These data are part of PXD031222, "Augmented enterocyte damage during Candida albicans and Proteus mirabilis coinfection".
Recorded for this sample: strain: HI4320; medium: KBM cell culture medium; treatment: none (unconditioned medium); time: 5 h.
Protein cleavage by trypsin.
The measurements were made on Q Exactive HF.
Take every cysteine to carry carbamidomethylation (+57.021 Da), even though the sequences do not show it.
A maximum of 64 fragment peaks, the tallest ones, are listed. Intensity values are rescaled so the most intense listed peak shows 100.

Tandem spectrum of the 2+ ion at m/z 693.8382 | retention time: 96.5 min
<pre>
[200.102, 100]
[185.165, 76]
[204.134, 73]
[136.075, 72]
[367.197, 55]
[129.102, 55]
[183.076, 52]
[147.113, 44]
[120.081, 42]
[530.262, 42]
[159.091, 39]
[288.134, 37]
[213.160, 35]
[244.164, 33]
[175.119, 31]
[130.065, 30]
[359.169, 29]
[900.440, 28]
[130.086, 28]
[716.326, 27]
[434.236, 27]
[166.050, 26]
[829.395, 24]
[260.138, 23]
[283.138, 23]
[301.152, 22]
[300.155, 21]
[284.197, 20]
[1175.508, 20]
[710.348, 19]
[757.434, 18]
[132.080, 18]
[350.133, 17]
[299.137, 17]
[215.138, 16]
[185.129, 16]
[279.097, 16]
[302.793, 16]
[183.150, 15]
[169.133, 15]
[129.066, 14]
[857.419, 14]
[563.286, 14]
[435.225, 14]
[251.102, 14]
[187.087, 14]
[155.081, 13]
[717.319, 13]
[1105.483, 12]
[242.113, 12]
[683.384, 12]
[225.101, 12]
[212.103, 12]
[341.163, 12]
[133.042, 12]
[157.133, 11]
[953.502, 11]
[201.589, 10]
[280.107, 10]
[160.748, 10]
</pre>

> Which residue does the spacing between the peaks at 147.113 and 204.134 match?
The difference is 57.021, which corresponds to glycine (G), residue mass 57.021.

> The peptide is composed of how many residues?
It has 12 residues.

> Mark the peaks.
y1 at 147.113; y2 at 204.134; y3 at 367.197; y4 at 530.262; y6 at 716.326; y7 at 829.395; y8 at 900.440; b2 at 200.102; b3 at 301.152; b8 at 857.419; y1-18 at 129.102; y1-17 at 130.086; b2-17 at 183.076; b3-18 at 283.138; AL-28 internal at 157.133; AL internal at 185.129; DY-28 internal at 251.102; TW-28 internal at 260.138; DY internal at 279.097; TW internal at 288.134; LAD internal at 300.155; TWA-18 internal at 341.163; ADY internal at 350.133; TWA internal at 359.169; imm. Y at 136.075; imm. W at 159.091

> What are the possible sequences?
AQTWALADYYGK
Est. probability: 0.99
Runners-up: none in contention

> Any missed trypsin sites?
No missed cleavages.

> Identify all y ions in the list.
y1, y2, y3, y4, y6, y7 and y8.

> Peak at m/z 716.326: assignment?
m/z: 716.326 | Ion: y6 | Description: the last 6 residues (ADYYGK), charge 1+

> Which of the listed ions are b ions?
b2, b3 and b8.